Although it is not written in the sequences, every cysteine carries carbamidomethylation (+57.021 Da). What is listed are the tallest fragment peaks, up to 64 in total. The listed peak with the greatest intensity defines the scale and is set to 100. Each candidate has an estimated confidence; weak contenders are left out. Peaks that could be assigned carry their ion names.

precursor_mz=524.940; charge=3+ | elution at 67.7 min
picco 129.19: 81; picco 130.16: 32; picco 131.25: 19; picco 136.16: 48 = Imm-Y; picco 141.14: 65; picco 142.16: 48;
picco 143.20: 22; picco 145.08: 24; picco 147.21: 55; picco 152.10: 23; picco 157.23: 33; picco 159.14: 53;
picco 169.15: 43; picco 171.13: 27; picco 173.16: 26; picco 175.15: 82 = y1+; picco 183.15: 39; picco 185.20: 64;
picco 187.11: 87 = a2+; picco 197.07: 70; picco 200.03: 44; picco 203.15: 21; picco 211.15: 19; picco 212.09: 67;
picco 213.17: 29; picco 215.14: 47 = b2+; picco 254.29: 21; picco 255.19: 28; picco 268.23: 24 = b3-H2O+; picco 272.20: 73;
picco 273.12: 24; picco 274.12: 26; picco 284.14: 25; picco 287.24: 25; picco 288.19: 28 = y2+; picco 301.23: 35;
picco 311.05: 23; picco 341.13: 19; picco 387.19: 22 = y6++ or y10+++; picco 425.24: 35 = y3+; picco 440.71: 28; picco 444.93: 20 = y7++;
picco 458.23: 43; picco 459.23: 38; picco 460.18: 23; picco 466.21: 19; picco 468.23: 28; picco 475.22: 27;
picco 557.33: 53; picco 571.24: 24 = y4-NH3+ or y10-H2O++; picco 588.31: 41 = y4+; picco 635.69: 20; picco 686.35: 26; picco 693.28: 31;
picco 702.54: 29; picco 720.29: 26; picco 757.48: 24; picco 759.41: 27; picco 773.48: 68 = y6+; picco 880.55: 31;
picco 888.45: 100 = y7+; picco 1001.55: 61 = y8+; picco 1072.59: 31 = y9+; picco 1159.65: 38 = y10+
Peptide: LTAQSALDANYHLR 0.99
Modified residues: none; Formula: C68H109N21O22; Calculated mass: 1571.8056 Da; Bonds covered: 10 of 13; Protein match: SecA DEAD-like N-terminal domain-containing protein (AB1Y20_003044, A0AB34J9Q0); Residues: 629-642; Species: Prymnesium parvum; Order not shown by the fragments: L1-T2, A3-Q4, A9-N10

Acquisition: The material is from Prymnesium parvum. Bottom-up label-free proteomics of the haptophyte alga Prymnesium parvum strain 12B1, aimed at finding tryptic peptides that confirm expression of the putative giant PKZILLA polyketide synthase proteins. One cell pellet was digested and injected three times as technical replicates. The sample: strain: 12B1; material: lyophilized cell pellet; extract: tryptic peptides (urea/SDS lysate). The proteins underwent trypsin digestion. Instrument and fragmentation method: Orbitrap Fusion, HCD. Expect fragment mass errors of up to 0.5 m/z.